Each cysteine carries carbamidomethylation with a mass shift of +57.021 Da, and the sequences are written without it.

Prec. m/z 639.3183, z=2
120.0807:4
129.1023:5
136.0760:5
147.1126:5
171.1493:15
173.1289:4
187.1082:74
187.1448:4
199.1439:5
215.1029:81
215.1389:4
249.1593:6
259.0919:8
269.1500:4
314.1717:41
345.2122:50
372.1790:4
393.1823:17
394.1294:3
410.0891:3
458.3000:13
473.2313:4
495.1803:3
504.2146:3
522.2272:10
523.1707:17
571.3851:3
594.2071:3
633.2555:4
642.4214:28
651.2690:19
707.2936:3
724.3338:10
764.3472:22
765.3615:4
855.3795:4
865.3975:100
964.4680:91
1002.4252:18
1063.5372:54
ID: DVVVTIEEMDK, secure, 99%
Molecular formula: C54H92N12O21S; Monoisotopic mass: 1276.6221 Da; Share of listed intensity explained: 75%; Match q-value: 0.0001; Observed mass: 1276.622 Da
Fragment ions: 129.1023 is y1-H2O, 147.1126 is y1, 171.1493 is internal-VV-CO, 187.1082 is a2, 187.1448 is internal-TI-CO, 199.1439 is internal-VV, 215.1029 is b2, 215.1389 is internal-TI, 259.0919 is internal-EE, 314.1717 is b3, 372.1790 is internal-IEE, 393.1823 is y3, 504.2146 is y4-H2O, 522.2272 is y4, 633.2555 is y5-H2O, 651.2690 is y5, 764.3472 is y6, 865.3975 is y7, 964.4680 is y8, 1063.5372 is y9

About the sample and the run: The study covers Spodoptera frugiperda and Trichoplusia ni. The sample: strain: High Five; material: cells; extract: tryptic peptides, high pH reversed-phase prefractionated; method: MaxQuant Andromeda peak list, HCD FTMS. Enzyme used for proteolysis: trypsin. These are deconvoluted peaks, so an ion of higher charge, the precursor included, can appear at its 1+ m/z.